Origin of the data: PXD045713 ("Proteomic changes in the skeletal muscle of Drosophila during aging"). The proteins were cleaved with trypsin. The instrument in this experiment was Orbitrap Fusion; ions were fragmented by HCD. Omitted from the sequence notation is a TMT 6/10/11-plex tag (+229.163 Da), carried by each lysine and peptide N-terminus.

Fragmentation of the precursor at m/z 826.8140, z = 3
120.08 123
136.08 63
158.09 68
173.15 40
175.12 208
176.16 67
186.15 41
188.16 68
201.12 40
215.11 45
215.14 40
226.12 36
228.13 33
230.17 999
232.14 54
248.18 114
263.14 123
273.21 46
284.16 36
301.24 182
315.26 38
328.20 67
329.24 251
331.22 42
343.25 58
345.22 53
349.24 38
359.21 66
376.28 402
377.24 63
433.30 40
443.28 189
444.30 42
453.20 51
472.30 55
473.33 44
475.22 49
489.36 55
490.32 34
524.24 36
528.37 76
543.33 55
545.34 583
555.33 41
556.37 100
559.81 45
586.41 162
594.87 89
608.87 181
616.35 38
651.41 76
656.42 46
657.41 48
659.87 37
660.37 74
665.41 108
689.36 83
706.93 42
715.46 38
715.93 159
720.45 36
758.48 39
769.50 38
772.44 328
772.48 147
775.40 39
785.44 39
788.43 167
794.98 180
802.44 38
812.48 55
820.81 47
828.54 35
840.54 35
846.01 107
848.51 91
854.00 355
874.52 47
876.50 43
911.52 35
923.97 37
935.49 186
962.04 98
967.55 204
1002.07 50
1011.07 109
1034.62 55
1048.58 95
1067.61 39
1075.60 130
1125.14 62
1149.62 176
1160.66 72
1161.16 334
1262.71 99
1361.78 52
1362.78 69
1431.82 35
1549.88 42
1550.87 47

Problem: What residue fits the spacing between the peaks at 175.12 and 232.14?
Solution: For a gap of 57.02, the match is glycine (G), with residue mass 57.02.

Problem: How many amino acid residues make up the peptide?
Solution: Length: 19 residues.

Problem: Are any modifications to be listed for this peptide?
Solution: No modifications to list.

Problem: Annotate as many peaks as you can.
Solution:
175.12 → y1
232.14 → y2
345.22 → y3
545.34 → y5
660.37 → y6
788.43 → y8
935.49 → y9
1048.58 → y10
1149.62 → y11
1262.71 → y12
854.00 → y14(2+)
911.52 → y15(2+)
962.04 → y16(2+)
1075.60 → y18(2+)
329.24 → b1
443.28 → b2
556.37 → b3
657.41 → b4
772.44 → b5
608.87 → b7(2+)
665.41 → b8(2+)
715.93 → b9(2+)
772.48 → b10(2+)
846.01 → b11(2+)
874.52 → b12(2+)
967.55 → b14(2+)
1011.07 → b15(2+)
1067.61 → b16(2+)
158.09 → y1-NH3
215.11 → y2-NH3
328.20 → y3-NH3
706.93 → b9-H2O(2+)
1002.07 → b15-H2O(2+)
301.24 → a1
528.37 → a3
820.81 → precursor-H2O(3+)
201.12 → int SI
215.14 → int IT
228.13 → int NI
120.08 → immonium F
230.17 → cleaved tag

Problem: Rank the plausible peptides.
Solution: VNITDSKITLFGADSIIGR, probability 0.99